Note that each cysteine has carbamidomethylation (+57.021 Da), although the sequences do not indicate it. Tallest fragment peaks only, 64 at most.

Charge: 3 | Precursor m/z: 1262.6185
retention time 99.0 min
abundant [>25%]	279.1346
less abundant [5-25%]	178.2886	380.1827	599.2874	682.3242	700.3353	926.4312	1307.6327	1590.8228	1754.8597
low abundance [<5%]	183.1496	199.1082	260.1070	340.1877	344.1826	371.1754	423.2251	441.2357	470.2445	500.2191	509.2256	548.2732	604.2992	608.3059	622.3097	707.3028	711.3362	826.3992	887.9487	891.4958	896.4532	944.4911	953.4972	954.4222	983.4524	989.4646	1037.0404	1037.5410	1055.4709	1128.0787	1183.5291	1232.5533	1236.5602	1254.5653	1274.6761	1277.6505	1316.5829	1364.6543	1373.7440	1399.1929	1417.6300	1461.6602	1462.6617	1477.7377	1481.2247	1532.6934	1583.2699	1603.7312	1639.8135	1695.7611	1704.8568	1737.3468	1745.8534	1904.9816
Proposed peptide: VCPIETPEGPNIGLINSLSVYAQTNEYGFLETPY
Match probability: 0.99
Modifications: only the fixed ones
Precursor mass error: +4.1 ppm
Source protein: DNA-directed RNA polymerase subunit beta (rpoB, P0A8V4)
Protein positions: 558-591
Taxon: Escherichia coli
Observed mass: 3784.834 Da
Termini: one end was not made by the enzyme
Matched peaks:
mz,ion
279.13,y2
380.18,y3
509.23,y4
622.31,y5
826.40,y7
989.46,y8
1232.55,y10
1461.66,y12
1532.69,y13
1695.76,y14
260.11,b2
470.24,b4
599.29,b5
700.34,b6
926.43,b8
983.45,b9
1307.63,b12
1364.65,b13
1477.74,b14
1590.82,b15
1704.86,b16
1904.98,b18
604.30,y5-H2O
1316.58,y11-NH3
682.32,b6-H2O
199.11,int(TP)
340.19,int(PIE)
344.18,int(IET)
371.18,int(CPI)
441.24,int(PIET)
500.22,int(CPIE)
608.31,int(PEGPNI)
1462.66,y12 13C

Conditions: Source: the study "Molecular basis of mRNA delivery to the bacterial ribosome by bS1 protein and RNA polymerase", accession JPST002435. This one is from Escherichia coli. Whole-cell cross-linking of E. coli, RpoB pull-down, digestion, peptide size-exclusion chromatography fractionation; LC-MS/MS on Orbitrap Fusion Lumos. The digestion used trypsin. Measured on Orbitrap Fusion Lumos (HCD).